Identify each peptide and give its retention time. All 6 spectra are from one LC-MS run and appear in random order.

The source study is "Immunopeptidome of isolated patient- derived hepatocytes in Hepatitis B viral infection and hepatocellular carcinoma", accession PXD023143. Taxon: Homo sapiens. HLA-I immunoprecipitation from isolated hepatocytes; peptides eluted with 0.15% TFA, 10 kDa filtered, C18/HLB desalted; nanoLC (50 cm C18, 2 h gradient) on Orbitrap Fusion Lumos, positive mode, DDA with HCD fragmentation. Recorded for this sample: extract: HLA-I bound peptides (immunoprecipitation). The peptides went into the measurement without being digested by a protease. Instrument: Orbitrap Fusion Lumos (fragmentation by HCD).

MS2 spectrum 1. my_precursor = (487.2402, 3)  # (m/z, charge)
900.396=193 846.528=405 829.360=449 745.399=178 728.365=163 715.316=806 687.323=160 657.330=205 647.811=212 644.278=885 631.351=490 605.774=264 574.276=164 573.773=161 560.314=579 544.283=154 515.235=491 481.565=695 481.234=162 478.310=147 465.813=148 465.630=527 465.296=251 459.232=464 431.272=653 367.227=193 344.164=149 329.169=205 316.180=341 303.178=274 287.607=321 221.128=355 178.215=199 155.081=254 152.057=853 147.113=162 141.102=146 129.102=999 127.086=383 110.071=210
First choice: GRWDEANAEKQR
Certainty: 99%
Next best: none
Peak identities: {"y2": 303.178, "y5++": 316.180, "y3": 431.272, "precursor-H2O+++": 481.234, "precursor-NH3+++": 481.565, "b4": 515.235, "y4": 560.314, "y5": 631.351, "b5": 644.278, "a6": 687.323, "b6": 715.316, "y6-NH3": 728.365, "y6": 745.399, "b7": 829.360, "b8": 900.396}
tR = 26.2 min

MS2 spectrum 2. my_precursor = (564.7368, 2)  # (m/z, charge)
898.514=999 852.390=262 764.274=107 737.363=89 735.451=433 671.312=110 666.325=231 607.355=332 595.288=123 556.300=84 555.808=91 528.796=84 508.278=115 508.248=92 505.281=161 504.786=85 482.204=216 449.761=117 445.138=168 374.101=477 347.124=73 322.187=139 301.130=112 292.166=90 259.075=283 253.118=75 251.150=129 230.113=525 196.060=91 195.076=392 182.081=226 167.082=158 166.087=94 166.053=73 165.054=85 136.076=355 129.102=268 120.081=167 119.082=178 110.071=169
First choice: EM(ox)DAALHYY
Certainty: 99%
Next best: none
Peak identities: {"imm(H)": 110.071, "imm(Y)": 136.076, "y1": 182.081, "b2-H2O": 259.075, "internal ALH": 322.187, "b3-H2O": 374.101, "b4-H2O": 445.138, "y3": 482.204, "y4": 595.288, "y5": 666.325, "y6": 737.363, "y7": 852.390}
tR = 49.0 min

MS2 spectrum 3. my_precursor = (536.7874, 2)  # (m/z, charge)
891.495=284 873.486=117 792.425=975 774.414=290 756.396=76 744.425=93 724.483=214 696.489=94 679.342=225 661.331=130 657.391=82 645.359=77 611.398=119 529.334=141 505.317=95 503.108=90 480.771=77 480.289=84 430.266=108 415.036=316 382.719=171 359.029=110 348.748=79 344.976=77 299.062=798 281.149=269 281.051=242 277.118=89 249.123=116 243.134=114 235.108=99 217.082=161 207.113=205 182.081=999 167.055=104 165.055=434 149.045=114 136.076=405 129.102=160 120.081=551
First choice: FSQKSTLVY
Certainty: 99%
Next best: none
Peak identities: {"imm(F)": 120.081, "imm(Y)": 136.076, "y1": 182.081, "a2": 207.113, "b2": 235.108, "y2": 281.149, "internal KSTL": 430.266, "b6-H2O": 661.331, "b6": 679.342, "b7-H2O": 774.414, "b7": 792.425, "b8-H2O": 873.486, "b8": 891.495}
tR = 49.2 min

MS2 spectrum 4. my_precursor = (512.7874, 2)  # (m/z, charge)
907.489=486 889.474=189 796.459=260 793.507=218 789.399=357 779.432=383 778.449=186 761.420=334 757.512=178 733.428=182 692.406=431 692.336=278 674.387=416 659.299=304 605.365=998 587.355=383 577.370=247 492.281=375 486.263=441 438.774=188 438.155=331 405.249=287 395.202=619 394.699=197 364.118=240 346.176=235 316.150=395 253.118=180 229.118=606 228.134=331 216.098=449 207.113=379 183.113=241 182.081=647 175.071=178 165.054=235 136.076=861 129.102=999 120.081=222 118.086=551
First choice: KLYSISSQV
Certainty: 99%
Next best: none
Peak identities: {"y1": 118.086, "imm(Y)": 136.076, "internal SS": 175.071, "internal SQ": 216.098, "y2-H2O": 228.134, "y2-NH3": 229.118, "y3-NH3": 316.150, "b3": 405.249, "b4": 492.281, "a5": 577.370, "b5-H2O": 587.355, "b5": 605.365, "b6-H2O": 674.387, "b6": 692.406, "b7-H2O": 761.420, "b7": 779.432, "b8-H2O": 889.474, "b8": 907.489}
tR = 50.2 min

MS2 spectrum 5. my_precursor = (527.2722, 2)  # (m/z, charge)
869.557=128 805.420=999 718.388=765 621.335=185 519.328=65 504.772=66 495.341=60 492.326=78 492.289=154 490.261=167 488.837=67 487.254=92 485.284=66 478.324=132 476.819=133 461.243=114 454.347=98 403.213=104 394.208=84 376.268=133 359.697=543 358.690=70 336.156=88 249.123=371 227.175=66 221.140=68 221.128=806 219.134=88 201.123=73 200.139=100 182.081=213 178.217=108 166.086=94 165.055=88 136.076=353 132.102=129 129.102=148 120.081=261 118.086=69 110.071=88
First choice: TFSPEGRLF
Certainty: 99%
Next best: none
Peak identities: {"imm(F)": 120.081, "y1": 166.086, "a2": 221.128, "b2": 249.123, "b3": 336.156, "y6++": 359.697, "y7-H2O++": 394.208, "y7++": 403.213, "y4": 492.289, "y5": 621.335, "y6": 718.388, "y7": 805.420}
tR = 65.7 min

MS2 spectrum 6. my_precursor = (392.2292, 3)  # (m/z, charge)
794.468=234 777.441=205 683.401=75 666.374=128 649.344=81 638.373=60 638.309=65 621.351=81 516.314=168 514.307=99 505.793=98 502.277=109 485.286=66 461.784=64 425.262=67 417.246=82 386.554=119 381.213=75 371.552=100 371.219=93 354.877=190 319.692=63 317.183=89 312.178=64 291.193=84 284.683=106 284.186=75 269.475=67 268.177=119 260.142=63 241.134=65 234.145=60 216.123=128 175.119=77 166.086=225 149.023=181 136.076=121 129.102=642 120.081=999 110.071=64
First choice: KRFSFKKSF
Certainty: 99%
Next best: none
Peak identities: {"imm(F)": 120.081, "y1": 166.086, "b2-NH3": 268.177, "y3": 381.213, "precursor-NH3+++": 386.554, "b7++": 461.784, "b4-NH3": 502.277, "a5": 638.373, "b5-NH3": 649.344, "b5": 666.374, "b6-NH3": 777.441, "b6": 794.468}
tR = 46.3 min